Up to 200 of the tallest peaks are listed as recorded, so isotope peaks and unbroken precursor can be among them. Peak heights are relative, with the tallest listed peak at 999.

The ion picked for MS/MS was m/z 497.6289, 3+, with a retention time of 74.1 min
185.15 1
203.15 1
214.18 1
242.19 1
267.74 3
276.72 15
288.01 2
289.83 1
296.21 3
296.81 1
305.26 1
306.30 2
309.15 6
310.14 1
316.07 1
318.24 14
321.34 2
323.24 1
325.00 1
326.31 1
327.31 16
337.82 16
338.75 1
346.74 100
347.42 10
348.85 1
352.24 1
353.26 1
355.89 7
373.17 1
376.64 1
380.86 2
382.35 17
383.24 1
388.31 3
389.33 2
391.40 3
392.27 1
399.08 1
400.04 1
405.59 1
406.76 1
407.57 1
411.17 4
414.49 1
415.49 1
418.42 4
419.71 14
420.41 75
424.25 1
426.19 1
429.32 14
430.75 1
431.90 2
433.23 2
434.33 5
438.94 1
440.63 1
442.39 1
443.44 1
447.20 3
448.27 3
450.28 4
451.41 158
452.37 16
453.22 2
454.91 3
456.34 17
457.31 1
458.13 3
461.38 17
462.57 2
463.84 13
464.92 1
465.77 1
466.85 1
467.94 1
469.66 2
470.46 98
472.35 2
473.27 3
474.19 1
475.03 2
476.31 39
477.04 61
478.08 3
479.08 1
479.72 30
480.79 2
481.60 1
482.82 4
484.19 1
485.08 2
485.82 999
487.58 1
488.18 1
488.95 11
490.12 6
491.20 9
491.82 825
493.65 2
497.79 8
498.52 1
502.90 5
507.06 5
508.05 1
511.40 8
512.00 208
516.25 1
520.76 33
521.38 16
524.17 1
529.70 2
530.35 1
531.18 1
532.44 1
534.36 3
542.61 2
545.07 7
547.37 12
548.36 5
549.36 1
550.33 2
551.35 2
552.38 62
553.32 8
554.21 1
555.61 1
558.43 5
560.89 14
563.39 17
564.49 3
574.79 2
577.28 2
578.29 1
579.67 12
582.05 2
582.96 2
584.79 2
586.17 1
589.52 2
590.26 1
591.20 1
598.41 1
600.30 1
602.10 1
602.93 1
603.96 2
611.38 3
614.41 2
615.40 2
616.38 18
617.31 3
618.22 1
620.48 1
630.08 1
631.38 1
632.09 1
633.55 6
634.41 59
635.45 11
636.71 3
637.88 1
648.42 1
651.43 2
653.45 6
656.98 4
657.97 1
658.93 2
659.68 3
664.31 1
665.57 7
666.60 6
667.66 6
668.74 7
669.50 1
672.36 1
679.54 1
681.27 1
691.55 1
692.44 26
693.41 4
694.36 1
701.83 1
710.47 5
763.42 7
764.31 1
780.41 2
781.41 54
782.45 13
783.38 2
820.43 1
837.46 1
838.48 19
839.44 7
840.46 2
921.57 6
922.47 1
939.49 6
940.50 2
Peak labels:
451.41 → y1
552.38 → y2
634.41 → b3
781.41 → b4
470.46 → b6++
692.44 → y4-H2O
346.74 → y4-H2O++
512.00 → b7-H2O++
491.82 → p-H2O+++
452.37 → y1 13C
553.32 → y2 13C
635.45 → b3 13C
693.41 → y4-H2O 13C
782.45 → b4 13C
Best hit: [TMTpro]-EISFGTTK[TMTpro]
Posterior probability: 0.99
Next best: n/a
PTMs: a TMTpro tag on the N-terminus and a TMTpro tag on K8
Molecular formula: C55[13C]14H113N11[15N]4O20
Monoisotopic mass: 1489.8637 Da
Cleavages seen: 4 of 7
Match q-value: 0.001
Protein's organism: Rattus norvegicus
Precursor neutral mass: 1489.865 Da
Residues whose order the peaks leave open: E1-S3, G5-T6

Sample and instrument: The biological material was derived from Rattus norvegicus. Experimental condition: material: neurointermediate lobe of pituitary; strain: Sprague Dawley; fraction: 12. Proteolysis: trypsin. Spectra were recorded on Orbitrap Fusion Lumos using CID fragmentation. Low-resolution MS/MS; allow 0.5 m/z on fragment masses.